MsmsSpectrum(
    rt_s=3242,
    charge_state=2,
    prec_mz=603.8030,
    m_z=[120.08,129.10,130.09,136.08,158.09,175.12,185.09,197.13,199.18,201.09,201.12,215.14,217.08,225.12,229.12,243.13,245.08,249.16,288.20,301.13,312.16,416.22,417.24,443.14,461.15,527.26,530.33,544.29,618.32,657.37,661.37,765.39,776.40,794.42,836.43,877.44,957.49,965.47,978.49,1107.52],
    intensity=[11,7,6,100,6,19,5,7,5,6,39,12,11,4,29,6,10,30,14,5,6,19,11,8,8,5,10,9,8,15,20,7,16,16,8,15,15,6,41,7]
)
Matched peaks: 175.12 y1 +R, 288.20 y2 +L, 417.24 y3 +E, 530.33 y4 +L, 661.37 y5 +M, 776.40 y6 +D, 877.44 y7 +T, 978.49 y8 +T, 1107.52 y9 +E, 229.12 b2 +VE, 158.09 y1-NH3, 312.16 b3-H2O, 201.12 a2, 215.14 LE-CO internal, 217.08 TD internal, 225.12 LE-H2O internal, 243.13 LE internal
Interpretation: VETTDMLELR (confident)
Mods: none
Mass error: -3.9 ppm
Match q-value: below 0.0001
Neutral mass: 1205.591 Da
Order taken from the database: none
Likely interfering peptide: YLDEDTIYHLQPSGR [z=3] - 544.29 y5, 657.37 y6, 794.42 y7, 957.49 y8

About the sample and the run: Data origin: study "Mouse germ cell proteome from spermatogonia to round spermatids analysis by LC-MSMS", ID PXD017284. The sample was sourced from Mus musculus. The sample: material: male germ cells; time: round spermatids; fraction: fraction 1. Protease used: trypsin. Which instrument and fragmentation? Q Exactive HF and HCD.